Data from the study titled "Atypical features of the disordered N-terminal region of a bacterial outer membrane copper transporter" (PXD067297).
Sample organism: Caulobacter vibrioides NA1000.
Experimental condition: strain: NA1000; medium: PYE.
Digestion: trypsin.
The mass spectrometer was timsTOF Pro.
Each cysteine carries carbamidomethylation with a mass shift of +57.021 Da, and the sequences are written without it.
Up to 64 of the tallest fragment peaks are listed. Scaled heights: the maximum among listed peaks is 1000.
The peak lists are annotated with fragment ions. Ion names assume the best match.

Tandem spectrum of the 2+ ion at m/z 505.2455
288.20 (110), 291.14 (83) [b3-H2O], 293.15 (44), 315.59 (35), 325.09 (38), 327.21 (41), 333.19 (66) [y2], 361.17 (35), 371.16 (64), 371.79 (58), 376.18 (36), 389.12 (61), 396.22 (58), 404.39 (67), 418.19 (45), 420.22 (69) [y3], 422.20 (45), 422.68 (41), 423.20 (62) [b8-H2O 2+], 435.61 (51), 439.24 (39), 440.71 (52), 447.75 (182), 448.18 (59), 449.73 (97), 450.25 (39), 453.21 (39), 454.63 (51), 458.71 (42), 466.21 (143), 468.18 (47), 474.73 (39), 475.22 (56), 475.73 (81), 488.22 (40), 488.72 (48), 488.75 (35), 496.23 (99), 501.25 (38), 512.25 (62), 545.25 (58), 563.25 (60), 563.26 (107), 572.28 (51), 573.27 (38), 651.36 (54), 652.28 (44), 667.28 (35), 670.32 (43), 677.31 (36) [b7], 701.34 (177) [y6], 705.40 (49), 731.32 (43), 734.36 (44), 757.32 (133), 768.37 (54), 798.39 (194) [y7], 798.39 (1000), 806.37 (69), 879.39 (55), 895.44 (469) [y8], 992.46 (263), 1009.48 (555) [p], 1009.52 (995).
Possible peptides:
- NPPGHSSWK: firm, 99%
PTMs: none | Formula: C45H64N14O13 | Calculated monoisotopic mass: 1008.4777 Da | Intensity explained: 24% | Bonds covered: 5 of 8 | Protein: UDP-N-acetylenolpyruvoylglucosamine reductase (murB, B8H085) | Taxon: Caulobacter vibrioides | Order not shown by the fragments: G4-S6, W8-K9